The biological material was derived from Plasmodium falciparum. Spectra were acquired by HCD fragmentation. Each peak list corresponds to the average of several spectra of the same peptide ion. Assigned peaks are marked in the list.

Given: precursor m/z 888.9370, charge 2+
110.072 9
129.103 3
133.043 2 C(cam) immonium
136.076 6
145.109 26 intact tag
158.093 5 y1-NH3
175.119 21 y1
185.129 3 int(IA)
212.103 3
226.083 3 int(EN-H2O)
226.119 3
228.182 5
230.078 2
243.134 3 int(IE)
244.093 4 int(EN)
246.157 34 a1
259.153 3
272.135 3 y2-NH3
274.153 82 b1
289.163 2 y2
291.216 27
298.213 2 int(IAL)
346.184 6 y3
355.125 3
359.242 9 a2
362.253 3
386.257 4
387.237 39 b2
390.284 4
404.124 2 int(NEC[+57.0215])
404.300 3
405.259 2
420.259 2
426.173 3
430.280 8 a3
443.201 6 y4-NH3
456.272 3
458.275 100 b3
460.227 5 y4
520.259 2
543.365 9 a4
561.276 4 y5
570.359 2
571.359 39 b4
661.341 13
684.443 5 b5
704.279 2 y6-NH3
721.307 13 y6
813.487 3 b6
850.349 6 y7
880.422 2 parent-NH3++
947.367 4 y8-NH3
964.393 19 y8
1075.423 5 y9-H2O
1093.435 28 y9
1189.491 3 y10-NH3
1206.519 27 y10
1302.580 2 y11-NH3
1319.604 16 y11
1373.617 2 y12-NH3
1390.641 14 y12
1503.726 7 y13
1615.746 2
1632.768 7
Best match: [+144.1021]-EIALIENEC[+57.0215]TNGNR - 99%
Mods: an iTRAQ 4-plex tag on the N-terminus and carbamidomethylation on C9
Elemental formula: C69[13C]3H121N22[15N]O27S
Theoretical neutral mass: 1775.8594 Da
Bonds covered: 13 of 13
Residues whose order the peaks leave open: none